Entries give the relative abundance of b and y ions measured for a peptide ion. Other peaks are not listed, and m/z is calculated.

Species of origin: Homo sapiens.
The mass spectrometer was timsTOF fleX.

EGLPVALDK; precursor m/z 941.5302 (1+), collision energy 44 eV
262.140 = 43 = y2
446.261 = 52 = y4
496.277 = 53 = b5
567.314 = 68 = b6
642.382 = 100 = y6

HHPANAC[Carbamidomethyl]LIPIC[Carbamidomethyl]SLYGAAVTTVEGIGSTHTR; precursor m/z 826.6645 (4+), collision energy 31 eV
394.666 = 58 = b7++
413.226 = 21 = y3
451.208 = 39 = b8++
507.751 = 84 = b9++
556.277 = 35 = b10++
628.295 = 34 = b6
629.823 = 27 = y12++
658.327 = 26 = y6
692.834 = 27 = b12++
714.876 = 100 = y14++
736.350 = 34 = b13++
771.411 = 42 = y7
778.905 = 27 = y16++
788.326 = 21 = b7
792.892 = 30 = b14++
828.432 = 36 = y8
860.437 = 42 = y17++
901.410 = 40 = b8
916.979 = 36 = y18++
957.475 = 36 = y9
960.495 = 25 = y19++
973.972 = 12 = b18++
1014.494 = 24 = b9
1145.578 = 64 = y22++
1157.591 = 5 = y11
1202.120 = 31 = y23++
1224.631 = 20 = b11
1357.707 = 15 = y13

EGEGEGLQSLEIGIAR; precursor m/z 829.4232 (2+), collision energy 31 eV
316.114 = 36 = b3
359.240 = 39 = y3
373.135 = 76 = b4
416.262 = 43 = y4
502.178 = 52 = b5
529.346 = 9 = y5
559.199 = 53 = b6
658.388 = 100 = y6
672.284 = 84 = b7
771.472 = 56 = y7
800.342 = 62 = b8
858.504 = 38 = y8
887.374 = 65 = b9
986.563 = 38 = y9
1000.458 = 35 = b10
1099.647 = 24 = y10
1129.501 = 21 = b11
1156.668 = 25 = y11
1242.585 = 21 = b12

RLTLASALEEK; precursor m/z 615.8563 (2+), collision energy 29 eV
276.155 = 39 = y2
405.198 = 23 = y3
484.324 = 12 = b4
518.282 = 52 = y4
555.361 = 63 = b5
676.351 = 65 = y6
713.430 = 55 = b7
826.515 = 100 = b8
955.557 = 30 = b9
1084.600 = 33 = b10

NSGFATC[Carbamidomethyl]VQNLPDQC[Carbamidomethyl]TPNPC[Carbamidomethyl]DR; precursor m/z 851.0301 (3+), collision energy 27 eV
379.666 = 70 = y6++
406.172 = 31 = b4
430.190 = 62 = y7++
450.177 = 16 = y3
477.209 = 38 = b5
510.205 = 47 = y8++
547.229 = 54 = y4
578.257 = 69 = b6
661.272 = 29 = y5
680.274 = 100 = y11++
736.816 = 91 = y12++
738.288 = 12 = b7
758.325 = 89 = y6
793.838 = 62 = y13++
837.356 = 40 = b8
857.867 = 16 = y14++
859.373 = 55 = y7
907.401 = 38 = y15++
965.415 = 40 = b9
1019.403 = 36 = y8
1073.459 = 36 = y18++
1079.458 = 26 = b10
1175.504 = 37 = y20++
1192.542 = 51 = b11
1219.020 = 49 = y21++
1262.489 = 14 = y10
1359.542 = 12 = y11

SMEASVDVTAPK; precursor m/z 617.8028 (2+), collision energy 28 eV
348.122 = 63 = b3
416.250 = 45 = y4
419.159 = 100 = b4
630.346 = 45 = y6
729.414 = 39 = y7
816.446 = 87 = y8
887.483 = 45 = y9
920.403 = 43 = b9
1016.526 = 39 = y10